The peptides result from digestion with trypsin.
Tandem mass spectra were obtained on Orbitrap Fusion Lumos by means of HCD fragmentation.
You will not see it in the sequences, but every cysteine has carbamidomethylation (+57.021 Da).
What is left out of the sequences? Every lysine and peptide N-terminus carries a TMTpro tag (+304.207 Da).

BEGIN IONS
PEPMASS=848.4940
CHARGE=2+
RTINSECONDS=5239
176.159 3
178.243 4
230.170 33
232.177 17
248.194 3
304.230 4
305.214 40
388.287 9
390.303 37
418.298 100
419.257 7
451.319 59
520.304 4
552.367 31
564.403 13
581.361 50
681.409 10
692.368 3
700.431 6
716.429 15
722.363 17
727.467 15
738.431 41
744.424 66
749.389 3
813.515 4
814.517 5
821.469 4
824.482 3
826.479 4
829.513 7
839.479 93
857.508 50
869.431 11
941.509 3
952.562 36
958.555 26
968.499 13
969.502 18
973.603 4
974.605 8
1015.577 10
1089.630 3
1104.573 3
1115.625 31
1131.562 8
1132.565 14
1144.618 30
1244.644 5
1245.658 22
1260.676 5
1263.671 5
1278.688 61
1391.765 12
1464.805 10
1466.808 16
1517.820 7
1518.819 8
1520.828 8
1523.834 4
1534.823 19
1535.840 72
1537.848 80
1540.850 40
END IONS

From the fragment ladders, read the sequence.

The 2+ precursor at m/z 848.4940 corresponds to a neutral mass of 1694.973 Da.

Take water plus a proton (19.018) as the start and read the y series from the C-terminus:
y1 451.319: +432.301 = K(+304.21)
y2 552.367: +101.048 = T
y3 681.409: +129.042 = E
y4 738.431: +57.022 = G
y5 839.479: +101.048 = T
y6 952.562: +113.083 = L/I
y7 1115.625: +163.063 = Y
y8 1278.688: +163.063 = Y
What remains between the final y ion and the whole peptide (MH+)? 417.29 = L/I with the terminal +304.21

For the b series, read from the N-terminus and start from a proton (1.007):
b1 418.298: +417.291 = L/I with the terminal +304.21
b2 581.361: +163.063 = Y
b3 744.424: +163.063 = Y
b4 857.508: +113.084 = L/I
b5 958.555: +101.047 = T
b6 1015.577: +57.022 = G
b7 1144.618: +129.041 = E
b8 1245.658: +101.040 = T
From the final b ion to the full peptide (MH+, water subtracted): 432.31 = K(+304.21)

It matches IYYITGETK, which is 1694.974 Da by calculation. Telling L from I takes more than these masses.

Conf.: very high
Marked peaks: {"b1": 418.298, "y5": 839.479, "b3": 744.424, "y8": 1278.688, "y1": 451.319, "b4": 857.508, "b2": 581.361, "y4": 738.431, "tag ion": 305.214, "a1": 390.303, "y6": 952.562, "y2": 552.367, "y7": 1115.625, "b7": 1144.618, "b5": 958.555, "b8": 1245.658, "a3": 716.429, "b6": 1015.577, "y3": 681.409, "a4": 829.513, "y8-H2O": 1260.676, "y5-H2O": 821.469}